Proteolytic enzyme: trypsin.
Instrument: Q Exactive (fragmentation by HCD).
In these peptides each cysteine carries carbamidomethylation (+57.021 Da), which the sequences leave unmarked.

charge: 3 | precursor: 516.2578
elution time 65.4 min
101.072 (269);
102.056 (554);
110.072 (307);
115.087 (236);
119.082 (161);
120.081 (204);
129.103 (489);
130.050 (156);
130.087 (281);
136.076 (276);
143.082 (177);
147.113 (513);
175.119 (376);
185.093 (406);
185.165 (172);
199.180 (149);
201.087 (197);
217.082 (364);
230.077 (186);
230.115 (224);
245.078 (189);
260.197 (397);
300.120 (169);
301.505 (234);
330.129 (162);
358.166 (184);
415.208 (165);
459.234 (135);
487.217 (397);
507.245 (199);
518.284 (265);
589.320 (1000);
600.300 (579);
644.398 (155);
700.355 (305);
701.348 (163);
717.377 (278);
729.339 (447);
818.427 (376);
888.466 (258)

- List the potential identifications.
    KNDELETQAEELK - 99%

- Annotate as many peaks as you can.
  immonium Q: 101.072
immonium E: 102.056
y1-H2O: 129.103
y1-NH3: 130.087
y1: 147.113
int AE: 201.087
int DE-CO: 217.082
int ND: 230.077
int TQ: 230.115
int DE: 245.078
y2: 260.197
int AEE: 330.129
b4: 487.217
y4: 518.284
y5: 589.320
b5: 600.300
y6-NH3: 700.355
a6: 701.348
y6: 717.377
b6: 729.339
y7: 818.427